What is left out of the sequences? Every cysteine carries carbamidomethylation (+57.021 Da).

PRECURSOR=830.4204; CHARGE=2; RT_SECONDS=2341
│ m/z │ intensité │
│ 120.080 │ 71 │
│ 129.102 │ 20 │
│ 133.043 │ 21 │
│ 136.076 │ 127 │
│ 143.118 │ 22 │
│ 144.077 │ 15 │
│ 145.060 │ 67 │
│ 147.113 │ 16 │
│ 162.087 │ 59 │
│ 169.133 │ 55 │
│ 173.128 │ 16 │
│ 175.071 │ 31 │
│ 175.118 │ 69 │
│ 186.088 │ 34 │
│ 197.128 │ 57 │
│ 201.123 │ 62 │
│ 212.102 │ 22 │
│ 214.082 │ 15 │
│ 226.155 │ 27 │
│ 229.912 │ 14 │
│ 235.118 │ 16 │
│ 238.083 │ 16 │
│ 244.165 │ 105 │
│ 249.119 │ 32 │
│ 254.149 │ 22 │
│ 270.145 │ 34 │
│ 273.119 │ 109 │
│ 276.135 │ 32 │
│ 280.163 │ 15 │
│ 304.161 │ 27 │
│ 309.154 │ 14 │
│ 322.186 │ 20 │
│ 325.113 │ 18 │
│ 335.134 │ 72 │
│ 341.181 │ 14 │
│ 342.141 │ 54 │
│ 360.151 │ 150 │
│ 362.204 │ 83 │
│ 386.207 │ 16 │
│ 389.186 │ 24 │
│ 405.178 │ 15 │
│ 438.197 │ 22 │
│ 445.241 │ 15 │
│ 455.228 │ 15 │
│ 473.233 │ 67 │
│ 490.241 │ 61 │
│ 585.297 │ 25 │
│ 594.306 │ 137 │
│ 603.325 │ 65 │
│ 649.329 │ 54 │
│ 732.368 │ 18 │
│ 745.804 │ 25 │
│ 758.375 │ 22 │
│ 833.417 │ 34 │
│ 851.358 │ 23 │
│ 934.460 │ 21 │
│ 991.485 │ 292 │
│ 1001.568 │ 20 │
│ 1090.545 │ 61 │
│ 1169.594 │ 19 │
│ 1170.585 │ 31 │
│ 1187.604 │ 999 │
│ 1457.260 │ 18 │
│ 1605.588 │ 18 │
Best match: ISSGQPVGTTELWER
Conf.: 99%
Also possible: none
Modified residues: none; Theoretical neutral mass: 1658.8264 Da; Matched intensity: 70%; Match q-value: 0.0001; Protein: Uncharacterized protein (TGGT1_222100, S7UK74); Position in protein: 989-1003; Order taken from the database: I1-S2, S3-Q5
Fragment matches:
mz,ion
145.060,internal-SG
169.133,internal-PV-CO
173.128,a2
175.071,internal-SS
175.118,y1
186.088,internal-GQ
197.128,internal-PV
201.123,b2
254.149,internal-PVG
270.145,b3-H2O
273.119,internal-SGQ
304.161,y2
360.151,internal-SSGQ
445.241,a5
455.228,b5-H2O
473.233,b5
490.241,y3
585.297,y10-H2O++
594.306,y10++
603.325,y4
649.329,y11-H2O++
732.368,y5
833.417,y6
934.460,y7
991.485,y8
1090.545,y9
1169.594,y10-H2O
1170.585,b12
1187.604,y10

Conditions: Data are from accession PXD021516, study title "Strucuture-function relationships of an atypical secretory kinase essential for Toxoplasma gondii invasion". Organism: Toxoplasma gondii GT1. Protease used: trypsin. These spectra were measured on Q Exactive Plus.